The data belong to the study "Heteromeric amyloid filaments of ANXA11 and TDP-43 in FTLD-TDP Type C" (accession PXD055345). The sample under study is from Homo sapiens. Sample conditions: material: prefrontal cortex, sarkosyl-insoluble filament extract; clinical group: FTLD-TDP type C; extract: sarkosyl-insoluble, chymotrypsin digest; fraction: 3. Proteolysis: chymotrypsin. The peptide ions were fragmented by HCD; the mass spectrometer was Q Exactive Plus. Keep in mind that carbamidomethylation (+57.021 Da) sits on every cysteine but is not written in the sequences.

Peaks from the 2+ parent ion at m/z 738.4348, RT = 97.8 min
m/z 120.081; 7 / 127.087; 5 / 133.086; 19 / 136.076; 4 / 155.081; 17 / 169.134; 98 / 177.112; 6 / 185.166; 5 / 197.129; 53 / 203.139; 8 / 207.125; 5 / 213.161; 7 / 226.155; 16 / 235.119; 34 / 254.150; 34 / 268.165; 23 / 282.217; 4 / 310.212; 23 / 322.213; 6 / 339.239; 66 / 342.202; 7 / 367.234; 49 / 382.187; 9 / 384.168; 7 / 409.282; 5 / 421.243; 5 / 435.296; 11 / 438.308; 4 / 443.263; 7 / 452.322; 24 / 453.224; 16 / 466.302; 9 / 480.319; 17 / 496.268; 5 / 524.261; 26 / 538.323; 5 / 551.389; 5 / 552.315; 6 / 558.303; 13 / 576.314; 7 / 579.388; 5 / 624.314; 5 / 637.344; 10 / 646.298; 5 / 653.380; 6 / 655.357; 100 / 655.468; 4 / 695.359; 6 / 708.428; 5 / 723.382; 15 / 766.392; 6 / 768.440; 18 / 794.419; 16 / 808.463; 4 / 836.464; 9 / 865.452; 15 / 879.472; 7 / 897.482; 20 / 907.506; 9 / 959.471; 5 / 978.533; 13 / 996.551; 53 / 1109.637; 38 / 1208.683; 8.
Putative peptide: LGPVIVEIPHFAAL [very strong]
Modified residues: none | Elemental formula: C72H114N16O17 | Theoretical neutral mass: 1474.8548 Da | Error: +0.2 ppm | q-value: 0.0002 | From protein: Ankyrin-2 (ANK2, Q01484) | Location: 1074-1087 | Taxon: Homo sapiens | Measured neutral mass: 1474.855 Da
Annotated peaks: 120.081 is F immonium; 203.139 is y2; 254.150 is internal GPV; 268.165 is b3; 310.212 is internal PVI; 339.239 is a4; 342.202 is internal IVE; 367.234 is b4; 382.187 is internal PHF; 409.282 is internal PVIV; 421.243 is y4; 452.322 is a5; 453.224 is internal PHFA; 480.319 is b5; 524.261 is internal PHFAA; 538.323 is internal PVIVE; 551.389 is a6; 558.303 is y5; 579.388 is b6; 653.380 is y12++; 655.357 is y6; 708.428 is b7; 768.440 is y7; 879.472 is y8-H2O; 897.482 is y8; 978.533 is y9-H2O; 996.551 is y9; 1109.637 is y10